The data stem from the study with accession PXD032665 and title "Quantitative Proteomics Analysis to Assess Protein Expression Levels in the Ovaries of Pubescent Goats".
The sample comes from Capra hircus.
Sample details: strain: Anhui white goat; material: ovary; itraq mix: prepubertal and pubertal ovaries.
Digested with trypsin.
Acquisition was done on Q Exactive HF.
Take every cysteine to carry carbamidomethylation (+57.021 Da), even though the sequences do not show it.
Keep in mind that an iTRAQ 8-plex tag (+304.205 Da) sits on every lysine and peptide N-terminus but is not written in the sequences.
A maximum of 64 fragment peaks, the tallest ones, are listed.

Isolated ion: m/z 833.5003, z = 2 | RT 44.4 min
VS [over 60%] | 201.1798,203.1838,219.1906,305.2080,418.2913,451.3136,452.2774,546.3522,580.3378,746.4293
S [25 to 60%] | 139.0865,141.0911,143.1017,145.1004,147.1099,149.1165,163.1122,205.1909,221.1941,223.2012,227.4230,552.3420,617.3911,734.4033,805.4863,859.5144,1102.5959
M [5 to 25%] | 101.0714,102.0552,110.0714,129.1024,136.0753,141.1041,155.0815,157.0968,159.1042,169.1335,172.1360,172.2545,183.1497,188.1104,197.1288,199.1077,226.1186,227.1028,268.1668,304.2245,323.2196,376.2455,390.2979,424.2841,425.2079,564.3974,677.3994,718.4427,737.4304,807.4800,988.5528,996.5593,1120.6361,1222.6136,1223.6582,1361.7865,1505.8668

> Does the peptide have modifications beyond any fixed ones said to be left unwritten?
Modifications to report: none.

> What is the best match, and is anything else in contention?
LQAEIENIK
Match confidence: confident
Other contenders: none in contention

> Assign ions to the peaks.
imm. Q at 101.0714; imm. E at 102.0552; intact tag at 305.2080; a1 at 390.2979; b1 at 418.2913; y1 at 451.3136; y5-NH3^2 at 452.2774; b2 at 546.3522; y2 at 564.3974; b3 at 617.3911; b4 at 746.4293; y4 at 807.4800; b5 at 859.5144; b6 at 988.5528; b7 at 1102.5959; y7 at 1120.6361

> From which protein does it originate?
Keratin, type II cytoskeletal 7 (A0A8C2XZS8), residues 367 to 375 (not unique: other genes encoding it, 4).

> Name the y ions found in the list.
y1, y2, y4 and y7.

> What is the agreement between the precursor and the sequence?
Calc. m/z 833.5034, error -3.7 ppm.